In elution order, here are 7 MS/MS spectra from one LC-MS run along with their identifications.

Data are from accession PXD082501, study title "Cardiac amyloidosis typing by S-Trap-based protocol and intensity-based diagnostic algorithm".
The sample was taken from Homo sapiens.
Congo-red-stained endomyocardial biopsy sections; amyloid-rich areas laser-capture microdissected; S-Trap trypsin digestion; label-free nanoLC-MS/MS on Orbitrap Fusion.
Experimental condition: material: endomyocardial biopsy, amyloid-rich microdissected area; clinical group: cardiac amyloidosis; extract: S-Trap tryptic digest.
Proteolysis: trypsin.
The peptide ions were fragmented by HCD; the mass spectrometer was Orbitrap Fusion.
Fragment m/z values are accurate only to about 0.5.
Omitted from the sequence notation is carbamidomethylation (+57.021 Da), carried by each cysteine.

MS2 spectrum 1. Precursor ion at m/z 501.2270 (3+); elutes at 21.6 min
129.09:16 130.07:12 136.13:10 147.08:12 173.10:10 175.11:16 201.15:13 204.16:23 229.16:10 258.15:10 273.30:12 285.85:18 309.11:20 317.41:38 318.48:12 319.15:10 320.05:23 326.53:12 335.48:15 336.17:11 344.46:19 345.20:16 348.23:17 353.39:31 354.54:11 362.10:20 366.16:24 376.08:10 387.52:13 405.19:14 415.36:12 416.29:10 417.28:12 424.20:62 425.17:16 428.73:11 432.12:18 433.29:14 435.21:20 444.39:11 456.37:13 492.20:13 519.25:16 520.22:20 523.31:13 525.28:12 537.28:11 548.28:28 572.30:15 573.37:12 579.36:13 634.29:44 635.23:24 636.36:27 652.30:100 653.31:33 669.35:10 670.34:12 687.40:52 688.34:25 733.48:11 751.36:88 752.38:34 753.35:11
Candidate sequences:
  EVHGNDVDGM(ox)DLGK: 99%
Peak labels: {"y1-H2O": 129.09, "y1": 147.08, "a2": 201.15, "y2": 204.16, "b2": 229.16, "y3": 317.41, "b3-H2O": 348.23, "b3": 366.16, "b4-H2O": 405.19, "b5-H2O": 519.25, "b5-NH3": 520.22, "b5": 537.28, "y5": 579.36, "b6-H2O": 634.29, "y6": 636.36, "b6": 652.30, "b6 M+1": 653.31, "y7 or b7": 751.36}

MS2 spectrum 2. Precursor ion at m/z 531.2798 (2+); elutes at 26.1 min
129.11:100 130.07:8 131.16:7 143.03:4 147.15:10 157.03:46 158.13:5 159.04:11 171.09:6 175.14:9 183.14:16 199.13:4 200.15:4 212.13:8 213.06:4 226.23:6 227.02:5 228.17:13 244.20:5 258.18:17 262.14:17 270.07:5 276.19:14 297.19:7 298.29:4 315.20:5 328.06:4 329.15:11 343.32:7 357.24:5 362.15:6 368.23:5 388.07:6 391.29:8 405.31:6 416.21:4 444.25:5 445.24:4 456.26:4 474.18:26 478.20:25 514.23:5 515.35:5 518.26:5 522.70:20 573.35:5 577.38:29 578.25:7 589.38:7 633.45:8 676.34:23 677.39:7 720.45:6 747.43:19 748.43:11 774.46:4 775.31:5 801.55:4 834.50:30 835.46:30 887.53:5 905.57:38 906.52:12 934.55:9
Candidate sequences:
  GVASAVVSDEK: 99%
Peak labels: {"a2": 129.11, "y1": 147.15, "b2": 157.03, "a3": 200.15, "b3": 228.17, "y2-H2O": 258.18, "y2": 276.19, "b4-H2O": 297.19, "b4": 315.20, "b5-H2O": 368.23, "y3": 391.29, "y4": 478.20, "y5": 577.38, "y5 M+1": 578.25, "y6": 676.34, "y6 M+1": 677.39, "y7": 747.43, "y7 M+1": 748.43, "y8": 834.50, "y9": 905.57, "y9 M+1": 906.52}

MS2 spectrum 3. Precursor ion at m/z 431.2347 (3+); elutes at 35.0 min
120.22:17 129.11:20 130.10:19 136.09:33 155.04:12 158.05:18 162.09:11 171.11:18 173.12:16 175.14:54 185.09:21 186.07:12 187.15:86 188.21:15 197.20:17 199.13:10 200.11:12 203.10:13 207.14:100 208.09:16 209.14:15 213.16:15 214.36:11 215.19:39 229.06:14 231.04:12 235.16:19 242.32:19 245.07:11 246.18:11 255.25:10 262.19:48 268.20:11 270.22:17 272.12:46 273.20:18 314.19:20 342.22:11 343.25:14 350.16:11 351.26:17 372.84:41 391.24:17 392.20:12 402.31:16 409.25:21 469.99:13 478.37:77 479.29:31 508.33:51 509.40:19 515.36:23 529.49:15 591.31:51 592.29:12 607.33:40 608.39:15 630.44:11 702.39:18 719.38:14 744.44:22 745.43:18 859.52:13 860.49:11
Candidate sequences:
  TIVSTAQISESR: 99%
Peak labels: {"y1": 175.14, "a2": 187.15, "b2-H2O": 197.20, "b2": 215.19, "y2": 262.19, "b3": 314.19, "b7^2+ or y6-H2O^2+": 351.26, "y3": 391.24, "y4": 478.37, "y4 M+1": 479.29, "y5": 591.31, "y5 M+1": 592.29, "y6-NH3": 702.39, "y6": 719.38}

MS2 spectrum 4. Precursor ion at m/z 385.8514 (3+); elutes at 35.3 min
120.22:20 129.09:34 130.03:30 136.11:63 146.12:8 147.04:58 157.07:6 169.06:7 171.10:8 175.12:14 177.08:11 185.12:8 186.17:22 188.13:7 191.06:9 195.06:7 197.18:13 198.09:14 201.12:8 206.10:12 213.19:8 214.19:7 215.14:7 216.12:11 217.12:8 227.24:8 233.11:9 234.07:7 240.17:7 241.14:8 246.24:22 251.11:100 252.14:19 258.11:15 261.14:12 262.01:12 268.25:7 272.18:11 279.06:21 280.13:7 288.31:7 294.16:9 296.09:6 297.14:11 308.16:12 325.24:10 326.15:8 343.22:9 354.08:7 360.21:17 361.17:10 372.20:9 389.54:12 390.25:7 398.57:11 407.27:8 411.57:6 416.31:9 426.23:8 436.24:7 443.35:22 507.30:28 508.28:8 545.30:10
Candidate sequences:
  DYQELM(ox)NVK: 99%
Peak labels: {"y1-H2O": 129.09, "imm(Y)": 136.11, "y1": 147.04, "y2": 246.24, "a2": 251.11, "b2": 279.06, "b5^2+": 325.24, "y3": 360.21, "b3": 407.27, "y4": 507.30, "y4 M+1": 508.28}

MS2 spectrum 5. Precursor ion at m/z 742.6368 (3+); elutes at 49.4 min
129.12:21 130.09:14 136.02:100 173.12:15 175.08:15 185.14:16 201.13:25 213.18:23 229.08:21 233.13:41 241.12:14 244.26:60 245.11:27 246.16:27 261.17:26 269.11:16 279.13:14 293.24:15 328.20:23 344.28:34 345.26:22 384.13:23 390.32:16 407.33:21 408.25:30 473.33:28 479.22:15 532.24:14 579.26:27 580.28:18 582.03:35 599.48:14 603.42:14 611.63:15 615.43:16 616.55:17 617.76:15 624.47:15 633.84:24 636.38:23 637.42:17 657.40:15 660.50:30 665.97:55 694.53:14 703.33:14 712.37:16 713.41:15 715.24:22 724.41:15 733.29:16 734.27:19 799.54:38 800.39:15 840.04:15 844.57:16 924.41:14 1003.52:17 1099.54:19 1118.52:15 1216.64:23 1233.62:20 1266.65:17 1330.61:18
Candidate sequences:
  VEDYEPYPDDGM(ox)GYGDYPK: 99%
Peak labels: {"imm(Y)": 136.02, "a2": 201.13, "b2": 229.08, "y2": 244.26, "b3": 344.28, "y3-NH3": 390.32, "y3": 407.33, "y5": 579.26, "b10-H2O^2+": 603.42, "b5": 636.38, "y12^2+": 665.97, "y6-H2O": 724.41, "y7": 799.54, "y7 M+1": 800.39, "y9": 1003.52, "y10": 1118.52, "y11": 1233.62, "y12": 1330.61}

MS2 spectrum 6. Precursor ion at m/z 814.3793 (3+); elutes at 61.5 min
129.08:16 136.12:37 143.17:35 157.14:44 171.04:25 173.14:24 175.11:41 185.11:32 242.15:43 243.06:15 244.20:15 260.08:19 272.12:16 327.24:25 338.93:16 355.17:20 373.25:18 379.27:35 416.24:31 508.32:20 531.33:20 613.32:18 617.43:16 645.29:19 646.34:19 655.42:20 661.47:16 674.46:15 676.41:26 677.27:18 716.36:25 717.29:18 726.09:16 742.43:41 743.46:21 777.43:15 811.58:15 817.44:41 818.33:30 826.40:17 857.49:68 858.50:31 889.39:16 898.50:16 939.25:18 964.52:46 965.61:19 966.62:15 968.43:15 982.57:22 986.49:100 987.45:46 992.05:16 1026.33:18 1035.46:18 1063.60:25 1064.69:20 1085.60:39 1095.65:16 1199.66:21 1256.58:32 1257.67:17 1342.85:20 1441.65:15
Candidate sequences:
  VATTYSSLSSSTGNVEDSFEGFR: 99%
Peak labels: {"imm(Y)": 136.12, "a2": 143.17, "y1-H2O": 157.14, "b2": 171.04, "y1": 175.11, "a3": 244.20, "b3": 272.12, "b4-H2O": 355.17, "b4": 373.25, "y3": 379.27, "y4": 508.32, "y5": 655.42, "y6": 742.43, "y6 M+1": 743.46, "y7": 857.49, "y7 M+1": 858.50, "y8-H2O": 968.43, "y8": 986.49, "y8 M+1": 987.45, "y19^2+": 1035.46, "y9": 1085.60, "y10": 1199.66, "y11": 1256.58, "y11 M+1": 1257.67}

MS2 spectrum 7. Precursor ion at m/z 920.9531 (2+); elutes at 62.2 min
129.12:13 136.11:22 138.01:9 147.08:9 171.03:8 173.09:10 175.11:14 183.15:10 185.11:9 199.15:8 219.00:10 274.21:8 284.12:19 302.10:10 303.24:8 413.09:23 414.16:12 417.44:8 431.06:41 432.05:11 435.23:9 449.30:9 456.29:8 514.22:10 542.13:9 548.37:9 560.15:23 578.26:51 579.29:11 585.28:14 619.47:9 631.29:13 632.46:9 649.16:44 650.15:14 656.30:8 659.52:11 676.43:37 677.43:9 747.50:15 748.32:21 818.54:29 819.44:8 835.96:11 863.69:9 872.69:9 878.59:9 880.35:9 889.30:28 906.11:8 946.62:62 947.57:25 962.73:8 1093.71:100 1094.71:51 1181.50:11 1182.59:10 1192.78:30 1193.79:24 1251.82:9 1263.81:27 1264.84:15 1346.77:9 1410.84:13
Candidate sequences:
  (ac)-GDSEM(ox)AVFGAAAPYLRK: 99%
Peak labels: {"y1-H2O": 129.12, "imm(Y)": 136.11, "y1": 147.08, "a3": 274.21, "b3-H2O": 284.12, "b3": 302.10, "y2": 303.24, "b4-H2O": 413.09, "b4": 431.06, "b4 M+1": 432.05, "b5-H2O": 560.15, "b5": 578.26, "b6-H2O": 631.29, "b6": 649.16, "b6 M+1": 650.15, "y5-NH3": 659.52, "y5": 676.43, "y5 M+1": 677.43, "y6": 747.50, "b7": 748.32, "y7": 818.54, "y7 M+1": 819.44, "y9": 946.62, "y9 M+1": 947.57, "y10": 1093.71, "y10 M+1": 1094.71, "y11": 1192.78, "y11 M+1": 1193.79, "y12": 1263.81, "y12 M+1": 1264.84, "y13": 1410.84}